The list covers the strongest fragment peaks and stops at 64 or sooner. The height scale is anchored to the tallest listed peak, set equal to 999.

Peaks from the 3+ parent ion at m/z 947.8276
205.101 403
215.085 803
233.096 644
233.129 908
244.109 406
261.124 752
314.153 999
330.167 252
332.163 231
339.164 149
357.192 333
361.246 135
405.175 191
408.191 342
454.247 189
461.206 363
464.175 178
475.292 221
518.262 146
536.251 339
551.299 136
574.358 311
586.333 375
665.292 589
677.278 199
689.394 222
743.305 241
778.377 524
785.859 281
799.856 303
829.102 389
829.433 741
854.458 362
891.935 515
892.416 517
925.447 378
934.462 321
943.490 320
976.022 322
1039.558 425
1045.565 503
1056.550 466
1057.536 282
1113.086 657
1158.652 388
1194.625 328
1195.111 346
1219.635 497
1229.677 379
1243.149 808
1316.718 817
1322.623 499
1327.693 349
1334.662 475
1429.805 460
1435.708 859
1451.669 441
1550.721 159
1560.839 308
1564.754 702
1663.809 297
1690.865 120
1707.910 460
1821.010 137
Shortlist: {"IGWPYFQEIFMLSALNNKDVNTLK": "99%"}
Modified residues: none | Molecular formula: C133H201N31O36S | Theoretical neutral mass: 2840.4571 Da | Precursor mass error: +1.4 ppm | Share of listed intensity explained: 47% | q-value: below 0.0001 | Organism: Mus musculus | Neutral mass: 2840.461 Da
Peak identities:
ion	m/z
y3	361.25
y4	475.29
y5	574.36
y6	689.39
y9	1045.57
y10	1158.65
y11	1229.68
y12	1316.72
y13	1429.81
y14	1560.84
y15	1707.91
y15(2+)	854.46
y16	1821.01
y18(2+)	1039.56
y19(2+)	1113.09
y20(2+)	1194.63
y21(2+)	1243.15
y21(3+)	829.10
b3	357.19
b4	454.25
y15-17	1690.87
y22-17(2+)	1327.69
int MLS-18	314.15
int MLS	332.16
int PYF	408.19
int FQEI	518.26
int PYFQ	536.25
int PYFQE	665.29
int PYFQEI	778.38
y21(3+) iso1	829.43

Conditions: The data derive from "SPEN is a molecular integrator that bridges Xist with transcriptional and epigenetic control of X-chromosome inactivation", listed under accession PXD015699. Organism(s): Mus musculus. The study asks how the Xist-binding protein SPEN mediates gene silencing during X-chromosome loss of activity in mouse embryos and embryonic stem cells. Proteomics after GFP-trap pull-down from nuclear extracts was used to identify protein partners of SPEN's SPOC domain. The sample: material: nuclear extract; extract: GFP-trap immunoprecipitate. The digestion used trypsin. Spectra were acquired by HCD fragmentation; the instrument was Q Exactive HF-X.